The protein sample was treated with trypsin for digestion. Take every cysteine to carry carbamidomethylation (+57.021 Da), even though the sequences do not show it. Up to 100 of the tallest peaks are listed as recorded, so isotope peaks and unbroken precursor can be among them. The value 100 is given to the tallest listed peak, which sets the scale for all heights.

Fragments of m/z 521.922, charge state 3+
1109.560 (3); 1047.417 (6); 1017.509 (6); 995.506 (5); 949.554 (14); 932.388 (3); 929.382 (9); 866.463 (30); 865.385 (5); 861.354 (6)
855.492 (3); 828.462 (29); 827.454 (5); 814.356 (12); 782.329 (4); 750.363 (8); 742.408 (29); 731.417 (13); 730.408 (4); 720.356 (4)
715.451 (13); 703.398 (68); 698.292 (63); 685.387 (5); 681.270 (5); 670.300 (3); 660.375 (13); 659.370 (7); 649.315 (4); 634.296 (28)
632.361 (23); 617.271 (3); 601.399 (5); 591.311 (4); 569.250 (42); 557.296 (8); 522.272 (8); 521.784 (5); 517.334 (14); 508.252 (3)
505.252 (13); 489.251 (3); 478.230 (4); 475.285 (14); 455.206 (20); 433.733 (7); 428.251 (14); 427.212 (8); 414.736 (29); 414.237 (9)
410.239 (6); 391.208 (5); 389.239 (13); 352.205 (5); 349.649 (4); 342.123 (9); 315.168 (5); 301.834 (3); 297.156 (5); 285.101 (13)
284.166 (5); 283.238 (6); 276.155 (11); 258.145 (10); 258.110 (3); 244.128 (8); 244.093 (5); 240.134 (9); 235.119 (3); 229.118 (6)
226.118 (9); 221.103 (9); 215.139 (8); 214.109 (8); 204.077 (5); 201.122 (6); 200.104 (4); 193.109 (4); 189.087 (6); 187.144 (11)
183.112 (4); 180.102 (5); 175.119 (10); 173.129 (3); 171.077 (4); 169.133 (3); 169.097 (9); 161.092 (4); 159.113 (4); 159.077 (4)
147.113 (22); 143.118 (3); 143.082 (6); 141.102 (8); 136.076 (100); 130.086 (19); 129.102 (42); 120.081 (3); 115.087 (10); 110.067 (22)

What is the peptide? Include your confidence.
HM[+15.9949]GLNEYADKIEK (prob. 99%)

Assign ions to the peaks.
y_1-H2O = 129.10 | y_1-NH3 = 130.09 | immonium Y = 136.08 | y_1 = 147.11 | b_2-CH4SO = 221.10 | internal NE = 244.09 | internal DK = 244.13 | y_2-H2O = 258.15 | y_2 = 276.16 | b_2 = 285.10 | internal ADK = 315.17 | b_3 = 342.12 | b_6++ = 349.65 | y_6++ = 352.21 | y_3 = 389.24 | b_4-CH4SO = 391.21 | a_4 = 427.21 | internal ADKI = 428.25 | y_7++ = 433.73 | b_4 = 455.21 | internal YADK = 478.23 | y_8-H2O++ = 489.25 | b_5-CH4SO = 505.25 | y_4 = 517.33 | b_5 = 569.25 | y_5 = 632.36 | b_6-CH4SO = 634.30 | a_6 = 670.30 | b_6-NH3 = 681.27 | y_6-H2O = 685.39 | b_6 = 698.29 | y_6 = 703.40 | b_7 = 861.35 | y_7 = 866.46 | b_8 = 932.39 | y_8 = 995.51 | b_9 = 1047.42

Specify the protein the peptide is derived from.
Isocitrate dehydrogenase [NAD] subunit 2, mitochondrial (SMACR_00855, A0A8S9A8N9), residues 334 to 346.

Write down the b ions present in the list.
b2, b3, b4, b5, b6, b7, b8 and b9.

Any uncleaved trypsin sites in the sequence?
Cleavage was missed after K10, for a total of 1.

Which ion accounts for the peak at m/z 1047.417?
m/z 1047.417 represents b_9, namely the first 9 residues (HMGLNEYAD), charge 1+.